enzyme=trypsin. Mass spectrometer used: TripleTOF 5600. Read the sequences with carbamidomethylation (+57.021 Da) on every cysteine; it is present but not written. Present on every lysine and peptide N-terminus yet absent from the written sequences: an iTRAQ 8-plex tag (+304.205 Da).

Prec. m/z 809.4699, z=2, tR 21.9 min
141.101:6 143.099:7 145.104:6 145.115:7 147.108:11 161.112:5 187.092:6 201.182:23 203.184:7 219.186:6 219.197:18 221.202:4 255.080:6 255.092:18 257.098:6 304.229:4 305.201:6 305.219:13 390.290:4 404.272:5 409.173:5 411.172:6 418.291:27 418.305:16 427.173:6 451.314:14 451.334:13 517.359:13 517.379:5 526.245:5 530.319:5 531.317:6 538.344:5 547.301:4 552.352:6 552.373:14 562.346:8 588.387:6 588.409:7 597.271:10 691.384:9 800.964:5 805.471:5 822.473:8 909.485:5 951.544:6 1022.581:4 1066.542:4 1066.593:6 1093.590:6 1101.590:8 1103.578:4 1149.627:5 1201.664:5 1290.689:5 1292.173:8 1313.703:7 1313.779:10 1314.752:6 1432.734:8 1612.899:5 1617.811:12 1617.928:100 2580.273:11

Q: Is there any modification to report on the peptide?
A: No reportable modification.

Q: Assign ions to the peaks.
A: y1 (451.31); y2 (552.37); y7 (1101.59); b1 (418.29); b2 (517.36); b3 (588.41); b6 (951.54); b7 (1066.59); b8-H2O (1149.63); precursor-NH3++ (800.96)

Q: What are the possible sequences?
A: LVAYAEDTK (near certain, 99%)

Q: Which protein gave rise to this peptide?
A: Prolyl endopeptidase (Ahy_B09g099617, A0A444XV98), residues 224 to 232; the same sequence is also encoded elsewhere (other genes: 2).

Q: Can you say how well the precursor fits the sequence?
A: From the calculated m/z, 809.4690, an error of +1.1 ppm follows.

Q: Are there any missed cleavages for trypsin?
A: None were missed.